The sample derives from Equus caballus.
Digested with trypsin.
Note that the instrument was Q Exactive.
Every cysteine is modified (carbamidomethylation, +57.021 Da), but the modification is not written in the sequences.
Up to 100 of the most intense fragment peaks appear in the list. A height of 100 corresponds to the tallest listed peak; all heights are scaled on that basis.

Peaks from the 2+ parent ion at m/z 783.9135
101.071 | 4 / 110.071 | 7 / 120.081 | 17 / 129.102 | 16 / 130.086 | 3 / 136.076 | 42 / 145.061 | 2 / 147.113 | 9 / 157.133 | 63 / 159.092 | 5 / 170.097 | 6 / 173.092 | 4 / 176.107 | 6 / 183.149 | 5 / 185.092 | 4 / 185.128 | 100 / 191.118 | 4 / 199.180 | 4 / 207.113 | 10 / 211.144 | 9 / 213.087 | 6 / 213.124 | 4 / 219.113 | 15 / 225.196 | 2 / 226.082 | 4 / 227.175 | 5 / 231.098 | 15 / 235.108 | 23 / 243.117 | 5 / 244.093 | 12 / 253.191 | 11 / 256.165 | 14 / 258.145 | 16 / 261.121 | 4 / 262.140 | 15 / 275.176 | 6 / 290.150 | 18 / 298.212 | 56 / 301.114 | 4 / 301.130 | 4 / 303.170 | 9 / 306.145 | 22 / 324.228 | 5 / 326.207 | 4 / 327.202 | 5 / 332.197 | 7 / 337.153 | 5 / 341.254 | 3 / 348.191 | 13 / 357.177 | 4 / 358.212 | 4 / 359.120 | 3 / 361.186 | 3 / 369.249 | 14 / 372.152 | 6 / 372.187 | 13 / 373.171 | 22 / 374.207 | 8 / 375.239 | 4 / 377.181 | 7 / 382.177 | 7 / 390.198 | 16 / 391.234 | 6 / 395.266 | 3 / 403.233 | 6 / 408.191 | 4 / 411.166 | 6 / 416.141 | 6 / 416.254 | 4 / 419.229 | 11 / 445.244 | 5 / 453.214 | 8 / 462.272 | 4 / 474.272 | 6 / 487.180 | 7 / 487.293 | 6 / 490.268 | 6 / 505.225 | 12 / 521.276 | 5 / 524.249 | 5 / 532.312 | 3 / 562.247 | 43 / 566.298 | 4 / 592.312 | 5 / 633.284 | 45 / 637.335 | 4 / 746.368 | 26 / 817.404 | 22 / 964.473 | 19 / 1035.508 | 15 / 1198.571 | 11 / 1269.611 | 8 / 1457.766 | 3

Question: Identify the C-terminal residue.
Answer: K, that is, lysine.

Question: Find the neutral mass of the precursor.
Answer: (m/z − 1.00728) × 2 = 1565.812 Da.

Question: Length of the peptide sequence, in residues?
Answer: 15 amino acid residues.

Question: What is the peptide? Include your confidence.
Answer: ALLAYAFALAGDQDK (prob. 0.99)

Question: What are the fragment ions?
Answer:
147.113 y1
262.140 y2
390.198 y3
505.225 y4
562.247 y5
633.284 y6
746.368 y7
817.404 y8
964.473 y9
1035.508 y10
1198.571 y11
1269.611 y12
185.128 b2
298.212 b3
369.249 b4
532.312 b5
129.102 y1-H2O
130.086 y1-NH3
372.187 y3-H2O
373.171 y3-NH3
157.133 a2
341.254 a4
191.118 AF-CO internal
199.180 LL-CO internal
207.113 AY-CO internal
219.113 AF internal
227.175 LL internal
235.108 AY internal
244.093 DQ internal
256.165 ALA internal
290.150 AFA internal
301.114 GDQ internal
306.145 AYA internal
332.197 FAL internal
348.191 LAY internal
357.177 LAGD internal
359.120 DQD internal
372.152 AGDQ internal
382.177 YAF internal
403.233 AFAL internal
416.141 GDQD internal
419.229 LAYA internal
453.214 AYAF internal
101.071 immonium Q
120.081 immonium F
136.076 immonium Y

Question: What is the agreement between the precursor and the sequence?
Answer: Theoretical m/z = 783.9118, thus error = +2.2 ppm.